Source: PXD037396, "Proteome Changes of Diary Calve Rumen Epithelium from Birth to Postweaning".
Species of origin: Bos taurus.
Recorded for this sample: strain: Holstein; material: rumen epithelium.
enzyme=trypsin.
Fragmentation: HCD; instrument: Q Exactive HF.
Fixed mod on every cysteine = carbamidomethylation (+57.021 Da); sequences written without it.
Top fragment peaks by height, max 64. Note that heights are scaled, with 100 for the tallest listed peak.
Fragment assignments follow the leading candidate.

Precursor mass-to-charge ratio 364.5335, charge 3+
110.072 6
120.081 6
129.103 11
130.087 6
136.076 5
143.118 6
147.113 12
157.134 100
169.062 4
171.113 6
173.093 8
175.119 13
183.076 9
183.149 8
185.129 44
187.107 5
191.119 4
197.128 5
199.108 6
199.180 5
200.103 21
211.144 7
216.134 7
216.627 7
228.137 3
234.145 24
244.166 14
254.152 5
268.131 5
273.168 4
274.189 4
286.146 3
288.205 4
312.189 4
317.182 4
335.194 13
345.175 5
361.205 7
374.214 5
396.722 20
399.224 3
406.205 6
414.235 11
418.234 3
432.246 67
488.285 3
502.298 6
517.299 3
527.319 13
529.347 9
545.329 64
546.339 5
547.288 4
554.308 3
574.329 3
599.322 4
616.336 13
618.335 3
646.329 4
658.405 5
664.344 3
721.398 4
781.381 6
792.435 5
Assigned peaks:
| m/z | ion |
|---|---|
| 147.113 | y(1) +K |
| 234.145 | y(2) +S |
| 418.234 | y(4) +PS |
| 574.329 | y(5) +R |
| 721.398 | y(6) +F |
| 361.205 | y(6)(2+) |
| 792.435 | y(7) +A |
| 396.722 | y(7)(2+) |
| 129.103 | y(1)-18 |
| 130.087 | y(1)-17 |
| 216.134 | y(2)-18 |
| 169.062 | b(2)-18 |
| 120.081 | F immonium |
Peptide call: EGIAFRPSSK
Confidence: highly likely, 90%
Not ruled out: none
PTMs: none | Elemental formula: C48H78N14O15 | Theoretical neutral mass: 1090.5771 Da | Mass error: +1.4 ppm | Protein: Desmoglein 3 (DSG3, E1BM91) | Measured neutral mass: 1090.579 Da